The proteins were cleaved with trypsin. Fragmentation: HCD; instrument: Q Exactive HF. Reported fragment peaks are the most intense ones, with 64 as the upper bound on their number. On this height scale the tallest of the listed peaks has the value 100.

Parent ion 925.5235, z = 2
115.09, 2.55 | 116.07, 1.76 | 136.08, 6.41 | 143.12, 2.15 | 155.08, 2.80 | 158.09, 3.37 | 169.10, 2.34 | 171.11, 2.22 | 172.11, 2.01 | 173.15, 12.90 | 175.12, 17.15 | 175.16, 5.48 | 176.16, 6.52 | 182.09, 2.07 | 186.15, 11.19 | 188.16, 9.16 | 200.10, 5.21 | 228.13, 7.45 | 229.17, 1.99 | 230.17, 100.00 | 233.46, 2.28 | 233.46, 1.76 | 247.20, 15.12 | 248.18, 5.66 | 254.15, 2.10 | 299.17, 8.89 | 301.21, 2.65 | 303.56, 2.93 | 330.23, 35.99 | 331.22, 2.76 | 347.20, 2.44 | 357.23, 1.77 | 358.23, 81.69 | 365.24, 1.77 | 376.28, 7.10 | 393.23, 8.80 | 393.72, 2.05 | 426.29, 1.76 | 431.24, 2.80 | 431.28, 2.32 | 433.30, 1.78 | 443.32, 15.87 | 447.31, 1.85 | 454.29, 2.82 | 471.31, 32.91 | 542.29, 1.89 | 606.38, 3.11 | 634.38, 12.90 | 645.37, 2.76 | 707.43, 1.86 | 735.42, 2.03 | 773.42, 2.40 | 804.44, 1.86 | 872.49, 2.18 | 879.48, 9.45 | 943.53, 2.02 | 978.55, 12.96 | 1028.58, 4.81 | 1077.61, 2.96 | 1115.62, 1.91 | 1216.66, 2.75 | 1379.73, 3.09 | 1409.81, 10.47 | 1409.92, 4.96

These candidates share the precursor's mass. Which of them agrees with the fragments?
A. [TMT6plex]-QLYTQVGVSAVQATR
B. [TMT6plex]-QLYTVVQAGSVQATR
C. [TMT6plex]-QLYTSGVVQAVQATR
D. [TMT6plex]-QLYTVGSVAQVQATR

Answer: C
The matched b and y ions number 10 for A, 9 for B, 16 for C and 13 for D.

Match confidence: 99%
Labelled peaks: 136.08 [imm Y], 143.12 [internal AV-CO], 158.09 [y1-NH3], 171.11 [internal AV], 172.11 [internal QA-CO], 175.12 [y1], 200.10 [internal QA], 228.13 [internal VQ], 230.17 [intact tag], 299.17 [internal VQA], 330.23 [a1], 347.20 [y3], 358.23 [b1], 443.32 [a2], 454.29 [b2-NH3], 471.31 [b2], 606.38 [a3], 634.38 [b3], 645.37 [y6], 707.43 [a4], 735.42 [b4], 773.42 [y7], 804.44 [b5-H2O], 872.49 [y8], 879.48 [b6], 978.55 [b7], 1028.58 [y10], 1077.61 [b8], 1115.62 [y11], 1216.66 [y12], 1379.73 [y13]